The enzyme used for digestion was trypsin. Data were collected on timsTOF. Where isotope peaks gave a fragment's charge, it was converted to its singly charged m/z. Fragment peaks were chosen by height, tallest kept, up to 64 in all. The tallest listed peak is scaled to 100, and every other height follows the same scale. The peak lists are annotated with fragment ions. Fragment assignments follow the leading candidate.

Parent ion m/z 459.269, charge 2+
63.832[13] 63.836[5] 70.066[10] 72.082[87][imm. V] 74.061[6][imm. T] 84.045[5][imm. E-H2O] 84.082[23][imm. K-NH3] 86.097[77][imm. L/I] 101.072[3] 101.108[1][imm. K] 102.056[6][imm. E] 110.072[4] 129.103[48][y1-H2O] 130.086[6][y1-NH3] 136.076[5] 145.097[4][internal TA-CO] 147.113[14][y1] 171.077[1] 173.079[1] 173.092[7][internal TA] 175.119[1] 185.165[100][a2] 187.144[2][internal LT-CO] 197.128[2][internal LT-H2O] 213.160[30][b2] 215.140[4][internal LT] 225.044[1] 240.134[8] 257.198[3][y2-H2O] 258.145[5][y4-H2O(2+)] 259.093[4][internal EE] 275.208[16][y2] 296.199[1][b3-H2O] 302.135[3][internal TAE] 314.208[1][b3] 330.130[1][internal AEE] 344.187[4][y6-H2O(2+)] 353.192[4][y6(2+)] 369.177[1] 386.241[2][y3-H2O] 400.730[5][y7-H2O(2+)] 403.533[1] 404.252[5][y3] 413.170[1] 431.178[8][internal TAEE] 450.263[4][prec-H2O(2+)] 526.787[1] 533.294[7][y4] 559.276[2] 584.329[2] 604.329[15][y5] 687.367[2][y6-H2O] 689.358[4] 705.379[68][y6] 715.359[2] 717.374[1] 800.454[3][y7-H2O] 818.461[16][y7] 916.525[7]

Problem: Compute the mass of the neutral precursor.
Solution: The neutral mass is 916.523 Da, from (m/z − 1.00728) × 2.

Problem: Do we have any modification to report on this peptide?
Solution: No, there is none to report.

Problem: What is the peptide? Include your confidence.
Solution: VLTAEEKK
ID confidence: 0.99
Lower-ranked matches: nothing close